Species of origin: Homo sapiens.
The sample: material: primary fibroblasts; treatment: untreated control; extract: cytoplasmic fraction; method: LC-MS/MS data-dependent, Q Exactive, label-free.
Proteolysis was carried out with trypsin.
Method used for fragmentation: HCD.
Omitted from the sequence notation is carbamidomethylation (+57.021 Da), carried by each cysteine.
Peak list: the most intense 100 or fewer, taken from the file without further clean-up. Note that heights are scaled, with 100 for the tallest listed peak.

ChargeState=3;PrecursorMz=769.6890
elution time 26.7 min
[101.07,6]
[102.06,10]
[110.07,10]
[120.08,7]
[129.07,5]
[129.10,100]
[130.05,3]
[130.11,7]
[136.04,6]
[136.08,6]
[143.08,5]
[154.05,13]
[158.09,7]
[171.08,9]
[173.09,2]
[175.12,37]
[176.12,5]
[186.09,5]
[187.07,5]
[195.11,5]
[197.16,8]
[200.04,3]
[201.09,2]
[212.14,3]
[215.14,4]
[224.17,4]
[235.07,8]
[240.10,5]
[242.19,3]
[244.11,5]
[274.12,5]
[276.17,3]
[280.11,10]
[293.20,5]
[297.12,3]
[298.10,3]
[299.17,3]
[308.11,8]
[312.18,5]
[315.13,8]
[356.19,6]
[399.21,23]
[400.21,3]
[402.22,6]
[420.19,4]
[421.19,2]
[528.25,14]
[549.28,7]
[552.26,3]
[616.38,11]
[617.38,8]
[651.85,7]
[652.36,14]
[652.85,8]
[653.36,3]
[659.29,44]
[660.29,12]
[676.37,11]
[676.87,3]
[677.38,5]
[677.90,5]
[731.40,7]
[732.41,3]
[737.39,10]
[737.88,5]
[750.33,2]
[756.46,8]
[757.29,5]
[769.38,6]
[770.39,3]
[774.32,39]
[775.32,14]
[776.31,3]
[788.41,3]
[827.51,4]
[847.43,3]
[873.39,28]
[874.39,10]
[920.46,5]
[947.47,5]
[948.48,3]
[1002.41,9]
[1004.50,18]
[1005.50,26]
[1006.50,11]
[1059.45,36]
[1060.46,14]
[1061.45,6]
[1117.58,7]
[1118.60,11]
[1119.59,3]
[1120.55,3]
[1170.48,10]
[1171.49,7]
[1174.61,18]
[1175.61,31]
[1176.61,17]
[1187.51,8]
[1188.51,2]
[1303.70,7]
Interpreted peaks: 659.29 [y(5)], 774.32 [y(6)], 175.12 [y(1)], 1059.45 [y(9)], 873.39 [y(7)], 399.21 [y(3)], 775.32 [y(6) M+1], 1060.46 [y(9) M+1], 528.25 [y(4)], 660.29 [y(5) M+1], 102.06 [E immonium], 1170.48 [y(10)-NH3], 874.39 [y(7) M+1], 110.07 [H immonium], 315.13 [internal-ENA], 1187.51 [y(10)], 549.28 [b(4)], 120.08 [F immonium], 158.09 [y(1)-NH3], 1171.49 [y(10)-NH3 M+1], 402.22 [b(3)], 101.07 [Q immonium], 1061.45 [y(9) M+2], 176.12 [y(1) M+1], 920.46 [b(7)], 312.18 [y(2)], 757.29 [y(6)-NH3], 224.17 [b(2)-H2O], 1120.55 [b(9)], 242.19 [b(2)], 297.12 [internal-ENA-H2O], 400.21 [y(3) M+1], 552.26 [b(9)-NH3(2+)], 788.41 [b(6)-H2O], 1188.51 [y(10) M+1], 421.19 [internal-LCF]
Matches:
- KLCFKENAEQGEVDMESHR	99%
Monoisotopic mass: 2306.0420 Da
Error: +1.4 ppm
Cleavages seen: 13 of 18
Source protein: CD99 antigen (CD99, P14209)
Residues: 152-170
Species: Homo sapiens